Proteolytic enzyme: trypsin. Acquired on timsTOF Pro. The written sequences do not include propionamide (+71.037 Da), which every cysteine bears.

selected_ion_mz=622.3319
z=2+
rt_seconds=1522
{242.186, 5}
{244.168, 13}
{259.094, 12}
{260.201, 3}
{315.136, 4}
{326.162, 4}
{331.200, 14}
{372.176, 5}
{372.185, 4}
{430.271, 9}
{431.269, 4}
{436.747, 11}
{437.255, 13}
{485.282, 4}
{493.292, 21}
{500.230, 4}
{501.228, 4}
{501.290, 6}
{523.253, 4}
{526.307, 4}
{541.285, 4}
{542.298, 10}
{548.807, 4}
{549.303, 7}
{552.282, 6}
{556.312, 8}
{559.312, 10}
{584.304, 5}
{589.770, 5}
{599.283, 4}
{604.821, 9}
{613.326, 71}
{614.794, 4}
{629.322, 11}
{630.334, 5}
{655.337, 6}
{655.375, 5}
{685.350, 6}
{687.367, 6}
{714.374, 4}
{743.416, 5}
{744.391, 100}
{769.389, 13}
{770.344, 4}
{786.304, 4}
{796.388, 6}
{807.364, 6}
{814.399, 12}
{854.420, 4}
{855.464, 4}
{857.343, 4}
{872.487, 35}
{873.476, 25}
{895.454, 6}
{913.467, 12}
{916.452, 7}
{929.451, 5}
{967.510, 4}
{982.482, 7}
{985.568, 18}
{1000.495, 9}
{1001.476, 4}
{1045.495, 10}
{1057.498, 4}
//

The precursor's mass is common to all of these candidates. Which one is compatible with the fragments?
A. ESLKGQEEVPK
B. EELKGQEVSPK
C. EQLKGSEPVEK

B: EELKGQEVSPK. Compare the matched b and y ions: 2 for A, 16 for B and 2 for C.

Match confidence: 0.99
Identified fragments: {"244.168": "y_2", "331.200": "y_3", "430.271": "y_4", "559.312": "y_5", "687.367": "y_6", "744.391": "y_7", "872.487": "y_8", "436.747": "y_8 2+", "985.568": "y_9", "493.292": "y_9 2+", "259.094": "b_2", "372.176": "b_3", "685.350": "b_6", "814.399": "b_7", "913.467": "b_8", "1000.495": "b_9", "855.464": "y_8-NH3", "548.807": "y_10-H2O 2+", "549.303": "y_10-NH3 2+", "796.388": "b_7-H2O", "895.454": "b_8-H2O", "982.482": "b_9-H2O", "613.326": "p-H2O 2+", "242.186": "int(LK)"}